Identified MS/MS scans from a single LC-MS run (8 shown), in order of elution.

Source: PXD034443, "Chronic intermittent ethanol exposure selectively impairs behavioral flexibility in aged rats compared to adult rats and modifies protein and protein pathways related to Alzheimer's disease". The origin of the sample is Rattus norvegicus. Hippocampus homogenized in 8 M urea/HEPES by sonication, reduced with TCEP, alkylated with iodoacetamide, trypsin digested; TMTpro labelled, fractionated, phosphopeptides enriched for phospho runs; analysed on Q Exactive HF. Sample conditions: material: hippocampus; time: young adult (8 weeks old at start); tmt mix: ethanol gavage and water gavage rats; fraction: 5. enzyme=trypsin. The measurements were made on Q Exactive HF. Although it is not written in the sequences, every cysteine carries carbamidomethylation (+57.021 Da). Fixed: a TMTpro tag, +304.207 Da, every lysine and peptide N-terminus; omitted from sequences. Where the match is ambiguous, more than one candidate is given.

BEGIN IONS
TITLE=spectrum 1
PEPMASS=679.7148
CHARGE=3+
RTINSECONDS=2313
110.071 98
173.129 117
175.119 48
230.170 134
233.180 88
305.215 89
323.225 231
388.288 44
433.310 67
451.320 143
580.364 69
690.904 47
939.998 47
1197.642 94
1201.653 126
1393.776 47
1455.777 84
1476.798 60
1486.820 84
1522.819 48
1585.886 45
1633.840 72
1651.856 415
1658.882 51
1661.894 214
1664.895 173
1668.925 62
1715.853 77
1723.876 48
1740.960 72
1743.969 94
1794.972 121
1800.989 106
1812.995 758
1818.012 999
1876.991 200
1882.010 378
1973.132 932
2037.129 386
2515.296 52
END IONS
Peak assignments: 451.320 (y1 +K) | 580.364 (y2 +E) | 1486.820 (y7) | 1585.886 (y8 +V) | 433.310 (y1-H2O) | 1393.776 (b7-CH4SO) | 1522.819 (b8-CH4SO) | 2037.129 (prec) | 305.215 (whole tag)
Putative peptide: M(+15.99)VCANKEEK (highly likely)
From protein: Glutathione reductase (Gsr, P70619)
Location: 367-375

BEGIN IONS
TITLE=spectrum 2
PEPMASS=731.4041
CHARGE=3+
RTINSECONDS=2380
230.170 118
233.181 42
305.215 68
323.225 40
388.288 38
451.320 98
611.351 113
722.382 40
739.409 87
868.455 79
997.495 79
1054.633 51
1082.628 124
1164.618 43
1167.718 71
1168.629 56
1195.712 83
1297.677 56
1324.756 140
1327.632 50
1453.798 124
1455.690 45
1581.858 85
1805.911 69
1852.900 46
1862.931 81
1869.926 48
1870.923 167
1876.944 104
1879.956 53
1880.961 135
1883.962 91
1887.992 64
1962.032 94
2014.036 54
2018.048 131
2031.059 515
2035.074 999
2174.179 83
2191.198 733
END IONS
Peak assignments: 451.320 (y1 +K) | 611.351 (y2 +C) | 739.409 (y3 +Q) | 868.455 (y4 +E) | 997.495 (y5 +E) | 1327.632 (y8 +GCI) | 1455.690 (y9 +Q) | 1082.628 (b4) | 1195.712 (b5 +I) | 1324.756 (b6 +E) | 1453.798 (b7 +E) | 1581.858 (b8 +Q) | 722.382 (y3-NH3) | 1054.633 (a4) | 1167.718 (a5) | 305.215 (whole tag)
Putative peptide: KQGCIEEQCK (almost certain)

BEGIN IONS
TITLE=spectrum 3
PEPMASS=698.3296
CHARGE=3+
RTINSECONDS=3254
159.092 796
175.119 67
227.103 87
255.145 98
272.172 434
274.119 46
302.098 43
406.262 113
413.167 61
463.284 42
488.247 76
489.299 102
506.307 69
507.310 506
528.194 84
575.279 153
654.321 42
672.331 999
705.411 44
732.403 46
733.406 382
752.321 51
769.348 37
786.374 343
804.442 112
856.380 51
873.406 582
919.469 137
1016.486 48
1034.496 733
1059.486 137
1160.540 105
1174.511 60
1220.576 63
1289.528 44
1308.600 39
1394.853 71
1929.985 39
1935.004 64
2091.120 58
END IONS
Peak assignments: 175.119 (y1 +R) | 272.172 (y2 +P) | 488.247 (y4 +SE) | 575.279 (y5 +S) | 672.331 (y6 +P) | 786.374 (y7 +N) | 873.406 (y8 +S) | 1059.486 (y9 +W) | 1174.511 (y10 +D) | 1289.528 (y11 +D) | 406.262 (b1 +T) | 507.310 (b2 +T) | 733.406 (b4 +PE) | 804.442 (b5 +A) | 919.469 (b6 +D) | 1034.496 (b7 +D) | 1220.576 (b8 +W) | 255.145 (y2-NH3) | 654.321 (y6-H2O) | 769.348 (y7-NH3) | 856.380 (y8-NH3) | 489.299 (b2-H2O) | 1016.486 (b7-H2O) | 705.411 (a4) | 227.103 (internal-PE) | 274.119 (internal-WS) | 302.098 (internal-ADD) | 413.167 (internal-PEAD) | 528.194 (internal-PEADD) | 159.092 (immonium W)
Putative peptide: TTPEADDWSNPSSEPR (almost certain)
From protein: Protein-serine/threonine kinase (Pdk3, A6IPZ9)
Location: 382-397

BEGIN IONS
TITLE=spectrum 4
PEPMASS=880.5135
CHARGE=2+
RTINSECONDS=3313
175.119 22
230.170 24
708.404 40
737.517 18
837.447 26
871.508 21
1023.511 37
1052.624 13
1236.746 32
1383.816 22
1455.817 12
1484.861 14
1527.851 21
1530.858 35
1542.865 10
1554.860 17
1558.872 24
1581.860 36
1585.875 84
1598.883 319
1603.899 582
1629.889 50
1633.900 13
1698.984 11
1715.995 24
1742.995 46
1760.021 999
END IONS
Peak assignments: 175.119 (y1 +R) | 708.404 (y6) | 837.447 (y7 +E) | 1023.511 (y9 +GE) | 737.517 (b1 +K) | 1052.624 (b4 +GEE) | 1236.746 (b6 +AL) | 1383.816 (b7 +F) | 1484.861 (b8 +T) | 871.508 (prec-H2O 2+) | 1760.021 (prec)
Putative peptide: KGEEALFTTR (highly likely)
From protein: Translocation protein SEC62 (Sec62, Q7TP42)
Location: 273-282

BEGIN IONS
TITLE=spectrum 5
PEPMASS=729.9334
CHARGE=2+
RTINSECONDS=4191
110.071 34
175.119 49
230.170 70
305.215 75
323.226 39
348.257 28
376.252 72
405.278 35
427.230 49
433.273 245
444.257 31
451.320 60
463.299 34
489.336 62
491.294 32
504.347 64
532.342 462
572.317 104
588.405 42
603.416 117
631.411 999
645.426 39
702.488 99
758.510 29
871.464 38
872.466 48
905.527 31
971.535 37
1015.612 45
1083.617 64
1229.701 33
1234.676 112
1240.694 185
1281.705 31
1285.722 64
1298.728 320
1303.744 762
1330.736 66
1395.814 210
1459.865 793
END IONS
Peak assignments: 175.119 (y1 +R) | 444.257 (y4 +PAT) | 572.317 (y6 +GA) | 871.464 (y9 +GLE) | 1083.617 (y11 +LV) | 376.252 (b1 +A) | 489.336 (b2 +L) | 588.405 (b3 +V) | 645.426 (b4 +G) | 758.510 (b5 +L) | 1015.612 (b8 +EGA) | 427.230 (y4-NH3) | 348.257 (a1) | 305.215 (whole tag)
Putative peptide: ALVGLEGAPATR (highly likely)
From protein: Transmembrane protein 151B (Tmem151b, D3ZQW5)
Location: 214-225

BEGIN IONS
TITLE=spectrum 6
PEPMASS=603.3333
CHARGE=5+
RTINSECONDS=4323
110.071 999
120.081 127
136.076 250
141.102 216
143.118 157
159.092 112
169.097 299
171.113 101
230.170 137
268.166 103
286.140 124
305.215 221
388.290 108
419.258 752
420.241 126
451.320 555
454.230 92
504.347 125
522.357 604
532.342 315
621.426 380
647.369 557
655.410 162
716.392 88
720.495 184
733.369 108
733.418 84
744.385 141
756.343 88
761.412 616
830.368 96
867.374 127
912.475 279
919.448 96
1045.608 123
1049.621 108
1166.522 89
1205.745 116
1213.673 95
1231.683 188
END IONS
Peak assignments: 451.320 (y1 +K) | 522.357 (y2 +A) | 621.426 (y3 +V) | 720.495 (y4 +V) | 419.258 (b1 +N) | 532.342 (b2 +I) | 647.369 (b3 +D) | 761.412 (b4 +N) | 744.385 (b4-NH3) | 912.475 (b6-NH3) | 504.347 (a2) | 733.418 (a4) | 141.102 (internal-PA-CO) | 143.118 (internal-AV-CO) | 169.097 (internal-PA) | 171.113 (internal-AV) | 268.166 (internal-PAV) | 286.140 (internal-VAD) | 454.230 (internal-PAVAD) | 110.071 (immonium H) | 136.076 (immonium Y) | 305.215 (whole tag)
Putative peptide: NIDNPAVADIYTEHAHQVVVAK (highly likely)
From protein: WD repeat-containing protein 1 (Wdr1, Q5RKI0)
Location: 44-65

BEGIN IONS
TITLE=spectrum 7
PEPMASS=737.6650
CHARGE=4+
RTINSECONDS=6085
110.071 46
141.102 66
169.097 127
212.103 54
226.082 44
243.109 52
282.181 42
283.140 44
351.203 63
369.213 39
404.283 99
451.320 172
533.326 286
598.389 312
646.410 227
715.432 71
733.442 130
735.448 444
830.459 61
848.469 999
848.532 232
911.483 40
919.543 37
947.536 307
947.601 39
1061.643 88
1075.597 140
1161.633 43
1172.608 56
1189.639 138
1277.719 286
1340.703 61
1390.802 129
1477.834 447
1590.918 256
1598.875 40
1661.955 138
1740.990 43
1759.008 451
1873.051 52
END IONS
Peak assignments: 451.320 (y1 +K) | 598.389 (y2 +F) | 735.448 (y3 +H) | 848.532 (y4 +L) | 947.601 (y5 +V) | 1061.643 (y6 +N) | 1277.719 (y8 +SE) | 1390.802 (y9 +I) | 1477.834 (y10 +S) | 1590.918 (y11 +I) | 1661.955 (y12 +A) | 1759.008 (y13 +P) | 1873.051 (y14 +N) | 404.283 (b1 +V) | 533.326 (b2 +E) | 646.410 (b3 +L) | 733.442 (b4 +S) | 848.469 (b5 +D) | 947.536 (b6 +V) | 1075.597 (b7 +Q) | 1189.639 (b8 +N) | 1740.990 (y13-H2O) | 715.432 (b4-H2O) | 830.459 (b5-H2O) | 1172.608 (b8-NH3) | 1340.703 (b10-NH3) | 919.543 (a6) | 141.102 (internal-PA-CO) | 169.097 (internal-PA) | 212.103 (internal-NP) | 243.109 (internal-QN) | 282.181 (internal-PAI) | 283.140 (internal-NPA) | 369.213 (internal-PAIS) | 110.071 (immonium H)
Putative peptide: VELSDVQNPAISISENVLHFK (almost certain)
From protein: Very-long-chain (3R)-3-hydroxyacyl-CoA dehydratase (Hacd3, A6J5D7)
Location: 23-43

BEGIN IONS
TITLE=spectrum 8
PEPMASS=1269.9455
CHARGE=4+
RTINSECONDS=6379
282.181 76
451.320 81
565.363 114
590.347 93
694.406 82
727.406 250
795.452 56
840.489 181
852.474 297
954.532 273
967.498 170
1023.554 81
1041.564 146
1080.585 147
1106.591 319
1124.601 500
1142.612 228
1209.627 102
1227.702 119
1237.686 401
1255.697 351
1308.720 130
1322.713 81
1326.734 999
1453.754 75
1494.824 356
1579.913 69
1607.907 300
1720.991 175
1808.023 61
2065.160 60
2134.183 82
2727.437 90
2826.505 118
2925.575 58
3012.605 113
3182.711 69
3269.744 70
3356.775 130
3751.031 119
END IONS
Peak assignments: 451.320 (y1 +K) | 565.363 (y2 +N) | 694.406 (y3 +E) | 795.452 (y4 +T) | 852.474 (y5 +G) | 967.498 (y6 +D) | 1080.585 (y7 +L) | 1209.627 (y8 +E) | 1322.713 (y9 +L) | 1453.754 (y10 +M) | 2727.437 (y18) | 2826.505 (y19 +V) | 2925.575 (y20 +V) | 3012.605 (y21 +S) | 3182.711 (y23 +GL) | 3269.744 (y24 +S) | 3356.775 (y25 +S) | 3751.031 (y29) | 590.347 (b3 +AVD) | 727.406 (b4 +H) | 840.489 (b5 +I) | 954.532 (b6 +N) | 1041.564 (b7 +S) | 1142.612 (b8 +T) | 1255.697 (b9 +I) | 1326.734 (b10 +A) | 1494.824 (b12 +PA) | 1607.907 (b13 +L) | 1720.991 (b14 +I) | 1808.023 (b15 +S) | 2065.160 (b18 +SGL) | 1023.554 (b7-H2O) | 1124.601 (b8-H2O) | 1237.686 (b9-H2O) | 1308.720 (b10-H2O) | 2134.183 (b19-H2O) | 1227.702 (a9) | 1579.913 (a13) | 282.181 (internal-IAP)
Putative peptide: AVDHINSTIAPALISSGLSVVEQEKLDNLMLELDGTENK (almost certain)
From protein: Gamma-enolase (Eno2, P07323)
Location: 65-103